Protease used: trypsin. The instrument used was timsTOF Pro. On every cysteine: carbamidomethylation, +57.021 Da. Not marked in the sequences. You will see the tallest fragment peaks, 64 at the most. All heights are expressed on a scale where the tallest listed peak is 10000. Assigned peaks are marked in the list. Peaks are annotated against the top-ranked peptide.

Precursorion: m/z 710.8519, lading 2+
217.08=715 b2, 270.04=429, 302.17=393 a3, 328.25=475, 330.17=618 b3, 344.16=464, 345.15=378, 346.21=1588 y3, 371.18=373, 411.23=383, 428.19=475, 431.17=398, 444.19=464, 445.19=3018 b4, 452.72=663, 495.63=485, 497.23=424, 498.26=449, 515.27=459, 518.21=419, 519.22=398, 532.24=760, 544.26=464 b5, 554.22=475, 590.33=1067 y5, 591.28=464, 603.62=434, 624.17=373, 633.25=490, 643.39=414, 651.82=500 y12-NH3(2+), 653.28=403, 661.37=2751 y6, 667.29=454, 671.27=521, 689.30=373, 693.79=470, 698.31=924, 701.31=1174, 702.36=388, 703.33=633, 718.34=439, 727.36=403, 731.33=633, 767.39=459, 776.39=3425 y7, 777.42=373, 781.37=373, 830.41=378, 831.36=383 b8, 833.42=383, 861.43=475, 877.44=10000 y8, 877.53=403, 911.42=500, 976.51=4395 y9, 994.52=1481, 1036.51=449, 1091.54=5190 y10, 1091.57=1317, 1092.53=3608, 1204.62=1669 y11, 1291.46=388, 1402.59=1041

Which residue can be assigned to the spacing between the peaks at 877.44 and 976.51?
The gap amounts to 99.07; the matching residue is valine (V) at residue mass 99.07.

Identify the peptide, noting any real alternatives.
1) TDIDVTDAMIAQK: high

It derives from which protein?
Angiotensin-converting enzyme (LOC106609069, A0ABM3D9G5, Salmo salar), residues 292 to 304; it is shared, with other genes numbering 2.